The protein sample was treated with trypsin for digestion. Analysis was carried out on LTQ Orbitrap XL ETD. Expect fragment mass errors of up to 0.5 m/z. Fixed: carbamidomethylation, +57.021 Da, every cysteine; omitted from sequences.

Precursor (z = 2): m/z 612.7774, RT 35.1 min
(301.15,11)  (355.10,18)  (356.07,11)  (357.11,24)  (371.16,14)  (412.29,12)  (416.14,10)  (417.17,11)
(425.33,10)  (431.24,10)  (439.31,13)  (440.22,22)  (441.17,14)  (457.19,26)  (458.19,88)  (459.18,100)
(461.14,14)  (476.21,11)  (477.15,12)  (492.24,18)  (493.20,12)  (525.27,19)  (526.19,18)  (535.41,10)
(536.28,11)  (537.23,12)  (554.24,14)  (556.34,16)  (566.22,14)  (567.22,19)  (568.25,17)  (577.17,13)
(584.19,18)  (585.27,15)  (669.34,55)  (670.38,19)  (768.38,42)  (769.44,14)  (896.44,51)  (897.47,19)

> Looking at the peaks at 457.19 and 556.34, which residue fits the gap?
It works out to 99.15, which fits valine (V) (residue mass 99.07).

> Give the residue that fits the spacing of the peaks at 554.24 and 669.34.
Gap of 115.10 observed, consistent with residue mass 115.03 for aspartate (D).

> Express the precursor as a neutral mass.
The calculation (m/z − 1.00728) × 2 returns 1223.540 Da.

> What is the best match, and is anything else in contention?
  DGGVQVDEYSR	99%

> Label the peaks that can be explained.
- 669.34: y5
- 896.44: y7
- 768.38: y6
- 457.19: b5
- 440.22: b5-NH3
- 670.38: y5 13C
- 897.47: y7 13C
- 556.34: b6
- 554.24: y4
- 769.44: y6 13C
- 439.31: b5-H2O
- 537.23: y4-NH3
- 536.28: y4-H2O
- 301.15: a4
- 425.33: y3

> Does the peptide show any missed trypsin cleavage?
Missed sites: 0.

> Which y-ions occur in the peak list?
y3, y4, y5, y6 and y7.

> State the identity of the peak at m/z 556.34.
Peak m/z 556.34 -> b6: the first 6 residues (DGGVQV), charge 1+.

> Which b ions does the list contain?
b5 and b6.